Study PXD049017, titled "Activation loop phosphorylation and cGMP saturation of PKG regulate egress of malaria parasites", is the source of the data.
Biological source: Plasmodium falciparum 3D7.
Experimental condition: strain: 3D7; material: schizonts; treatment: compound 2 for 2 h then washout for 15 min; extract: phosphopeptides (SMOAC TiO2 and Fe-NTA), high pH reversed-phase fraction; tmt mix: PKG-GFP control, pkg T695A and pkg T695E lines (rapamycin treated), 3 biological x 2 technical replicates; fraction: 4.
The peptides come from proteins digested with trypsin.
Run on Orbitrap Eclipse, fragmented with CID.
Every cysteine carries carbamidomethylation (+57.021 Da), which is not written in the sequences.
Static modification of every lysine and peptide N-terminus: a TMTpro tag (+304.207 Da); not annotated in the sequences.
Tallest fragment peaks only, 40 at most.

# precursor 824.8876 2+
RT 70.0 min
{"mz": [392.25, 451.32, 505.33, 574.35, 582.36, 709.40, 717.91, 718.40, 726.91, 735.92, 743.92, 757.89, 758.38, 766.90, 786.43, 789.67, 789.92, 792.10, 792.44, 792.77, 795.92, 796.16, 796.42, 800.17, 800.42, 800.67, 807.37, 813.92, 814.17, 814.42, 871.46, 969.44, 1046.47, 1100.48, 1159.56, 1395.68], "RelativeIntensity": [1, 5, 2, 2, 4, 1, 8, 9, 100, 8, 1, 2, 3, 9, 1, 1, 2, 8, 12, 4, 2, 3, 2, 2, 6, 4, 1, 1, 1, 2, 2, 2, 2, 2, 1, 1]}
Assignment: SLS(+79.97)NNS(+79.97)MK - 0.90
Modified residues: phosphorylation on S3 and phosphorylation on S6; Elemental formula: C50[13C]14H113N13[15N]4O26P2S; Calculated monoisotopic mass: 1647.7590 Da; Share of listed intensity explained: 10%; Bond coverage: 4 of 7; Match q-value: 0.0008; From protein: Rhoptry surface protein CERLI1 (CERLI1, O96188); Residues: 395-402; Residues whose order the peaks leave open: S3-S6
Annotated peaks:
451.32 y1
582.36 y2
392.25 b1
505.33 b2
1046.47 y6-H3PO4
1159.56 y7-H3PO4
574.35 b3-H3PO4
969.44 b6-H3PO4
1100.48 b7-H3PO4